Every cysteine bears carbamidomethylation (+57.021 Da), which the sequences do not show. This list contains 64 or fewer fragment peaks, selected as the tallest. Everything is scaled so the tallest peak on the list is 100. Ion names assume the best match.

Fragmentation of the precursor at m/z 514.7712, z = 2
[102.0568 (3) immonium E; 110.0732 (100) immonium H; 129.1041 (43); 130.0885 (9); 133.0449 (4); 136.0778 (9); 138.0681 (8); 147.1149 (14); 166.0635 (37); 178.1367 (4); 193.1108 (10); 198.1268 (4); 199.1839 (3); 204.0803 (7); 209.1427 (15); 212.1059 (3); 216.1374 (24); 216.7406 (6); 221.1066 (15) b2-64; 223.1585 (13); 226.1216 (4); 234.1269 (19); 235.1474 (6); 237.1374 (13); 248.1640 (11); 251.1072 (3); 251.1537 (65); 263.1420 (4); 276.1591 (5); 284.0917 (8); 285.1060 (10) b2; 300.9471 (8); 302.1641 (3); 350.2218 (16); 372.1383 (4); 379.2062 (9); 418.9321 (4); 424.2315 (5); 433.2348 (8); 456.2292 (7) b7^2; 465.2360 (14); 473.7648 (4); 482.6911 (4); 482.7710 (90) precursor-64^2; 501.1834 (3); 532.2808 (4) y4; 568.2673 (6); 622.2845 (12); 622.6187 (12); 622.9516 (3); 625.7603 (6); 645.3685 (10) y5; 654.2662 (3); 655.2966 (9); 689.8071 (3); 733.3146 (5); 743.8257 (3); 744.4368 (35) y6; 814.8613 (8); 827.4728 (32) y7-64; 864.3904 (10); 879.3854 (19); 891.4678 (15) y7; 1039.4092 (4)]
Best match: HM(ox)VIREEV (high, 99%)
Monoisotopic mass: 1027.5121 Da | Intensity explained: 37% | Backbone bonds with an ion: 5 of 7 | Taxon: Carnobacterium divergens | Precursor neutral mass: 1027.528 Da | Order taken from the database: R5-E7

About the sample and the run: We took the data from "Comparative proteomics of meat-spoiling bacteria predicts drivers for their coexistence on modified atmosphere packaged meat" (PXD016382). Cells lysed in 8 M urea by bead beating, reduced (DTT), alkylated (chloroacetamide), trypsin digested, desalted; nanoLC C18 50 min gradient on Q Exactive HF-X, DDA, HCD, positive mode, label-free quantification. The sample: material: bacterial cells; medium: meat simulation medium; time: exponential growth phase. Protease for the digest: trypsin. The spectra come from Q Exactive HF-X, and fragmentation was by HCD.